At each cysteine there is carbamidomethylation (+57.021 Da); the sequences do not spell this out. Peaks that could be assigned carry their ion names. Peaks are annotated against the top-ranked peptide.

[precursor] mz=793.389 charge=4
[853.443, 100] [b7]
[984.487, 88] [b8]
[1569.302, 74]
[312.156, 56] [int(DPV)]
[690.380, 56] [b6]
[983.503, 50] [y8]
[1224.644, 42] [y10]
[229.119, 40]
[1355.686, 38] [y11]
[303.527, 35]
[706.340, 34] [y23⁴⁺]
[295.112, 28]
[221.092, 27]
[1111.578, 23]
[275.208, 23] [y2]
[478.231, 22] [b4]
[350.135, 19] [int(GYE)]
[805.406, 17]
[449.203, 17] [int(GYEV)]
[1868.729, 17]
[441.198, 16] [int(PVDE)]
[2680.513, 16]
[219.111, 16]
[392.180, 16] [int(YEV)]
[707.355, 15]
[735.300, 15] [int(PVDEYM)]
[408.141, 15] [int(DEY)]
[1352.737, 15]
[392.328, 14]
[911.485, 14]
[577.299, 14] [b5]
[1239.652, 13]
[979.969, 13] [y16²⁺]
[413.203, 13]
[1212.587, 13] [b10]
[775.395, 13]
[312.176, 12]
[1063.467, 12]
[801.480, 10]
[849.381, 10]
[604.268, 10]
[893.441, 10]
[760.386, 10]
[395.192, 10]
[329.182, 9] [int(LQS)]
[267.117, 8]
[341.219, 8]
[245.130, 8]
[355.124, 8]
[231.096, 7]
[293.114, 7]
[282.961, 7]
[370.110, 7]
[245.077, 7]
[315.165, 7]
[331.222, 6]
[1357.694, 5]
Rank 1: KGYEVIYMIDPVDEYMLQSLTEYDKK (90%)
Explained intensity: 54%
Precursor neutral mass: 3169.527 Da

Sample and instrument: organism=Schistosoma mansoni. The sample: material: esophageal fragment; time: adult, 45 days after mouse infection. Enzyme used for proteolysis: trypsin.